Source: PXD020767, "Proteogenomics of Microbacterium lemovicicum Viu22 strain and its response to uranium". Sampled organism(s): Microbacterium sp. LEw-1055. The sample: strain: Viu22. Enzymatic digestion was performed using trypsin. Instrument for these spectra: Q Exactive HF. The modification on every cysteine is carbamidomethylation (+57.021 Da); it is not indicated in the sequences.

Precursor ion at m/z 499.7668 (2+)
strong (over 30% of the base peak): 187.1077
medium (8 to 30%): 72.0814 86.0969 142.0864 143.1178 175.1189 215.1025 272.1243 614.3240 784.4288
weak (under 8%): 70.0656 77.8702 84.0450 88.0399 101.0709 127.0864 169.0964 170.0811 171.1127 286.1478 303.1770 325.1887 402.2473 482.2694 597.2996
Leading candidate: DVGIDPVQR (0.99)
Molecular formula: C42H71N13O15; Precursor mass error: -0.2 ppm; Bonds covered: 6 of 8; Order not fixed by the main ion series: D1-V2, D5-P6
Identified fragments: 70.0656 = imm(P) | 72.0814 = imm(V) | 84.0450 = imm(Q-NH3) | 86.0969 = imm(L/I) | 88.0399 = a1 | 101.0709 = imm(Q) | 143.1178 = internal GI-CO | 171.1127 = internal GI | 175.1189 = y1 | 187.1077 = a2 | 215.1025 = b2 | 272.1243 = b3 | 286.1478 = y2-NH3 | 303.1770 = y2 | 325.1887 = internal PVQ | 402.2473 = y3 | 482.2694 = y4-NH3 | 614.3240 = y5 | 784.4288 = y7